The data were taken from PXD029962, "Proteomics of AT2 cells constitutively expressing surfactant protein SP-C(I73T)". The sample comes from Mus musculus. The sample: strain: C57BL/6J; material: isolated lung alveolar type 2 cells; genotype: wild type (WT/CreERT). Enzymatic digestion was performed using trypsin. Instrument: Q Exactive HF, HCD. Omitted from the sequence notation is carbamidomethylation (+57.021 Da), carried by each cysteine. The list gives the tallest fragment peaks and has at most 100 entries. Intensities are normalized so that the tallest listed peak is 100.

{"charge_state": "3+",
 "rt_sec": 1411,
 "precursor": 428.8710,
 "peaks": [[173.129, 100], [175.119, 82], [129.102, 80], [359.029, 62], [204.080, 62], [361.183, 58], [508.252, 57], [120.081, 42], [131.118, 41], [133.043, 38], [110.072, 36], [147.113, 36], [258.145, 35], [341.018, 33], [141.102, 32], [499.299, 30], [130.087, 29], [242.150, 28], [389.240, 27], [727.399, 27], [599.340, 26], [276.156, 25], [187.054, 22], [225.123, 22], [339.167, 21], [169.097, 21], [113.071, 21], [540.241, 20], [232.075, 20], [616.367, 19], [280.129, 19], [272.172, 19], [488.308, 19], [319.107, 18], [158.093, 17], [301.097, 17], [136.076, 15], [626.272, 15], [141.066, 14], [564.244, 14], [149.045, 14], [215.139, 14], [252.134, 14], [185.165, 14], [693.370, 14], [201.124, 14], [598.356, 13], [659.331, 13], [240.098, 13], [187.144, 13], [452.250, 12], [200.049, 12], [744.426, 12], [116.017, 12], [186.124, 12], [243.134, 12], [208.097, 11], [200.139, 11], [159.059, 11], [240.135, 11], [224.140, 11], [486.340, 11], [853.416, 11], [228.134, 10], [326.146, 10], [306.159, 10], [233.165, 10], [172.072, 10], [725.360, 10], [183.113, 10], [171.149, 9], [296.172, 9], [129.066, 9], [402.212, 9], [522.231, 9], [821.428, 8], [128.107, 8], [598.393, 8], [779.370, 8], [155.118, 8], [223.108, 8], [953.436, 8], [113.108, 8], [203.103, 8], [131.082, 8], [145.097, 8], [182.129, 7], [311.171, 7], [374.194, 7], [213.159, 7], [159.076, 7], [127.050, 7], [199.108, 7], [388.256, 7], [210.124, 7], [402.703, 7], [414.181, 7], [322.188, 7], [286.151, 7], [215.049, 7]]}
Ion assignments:
ion	m/z
y1	175.119
y2	306.159
y4	564.244
y6	779.370
y8	953.436
b2	201.124
b7²⁺	361.183
y1-NH3	158.093
b2-H2O	183.113
a2	173.129
Peptide call: SLMSSSKEEMR [0.99]
Calculated monoisotopic mass: 1283.5850 Da
Error: +4.8 ppm
Share of listed intensity explained: 17%
Backbone bonds with an ion: 6 of 10
Stretches of unproven order: S1-L2, S6-K7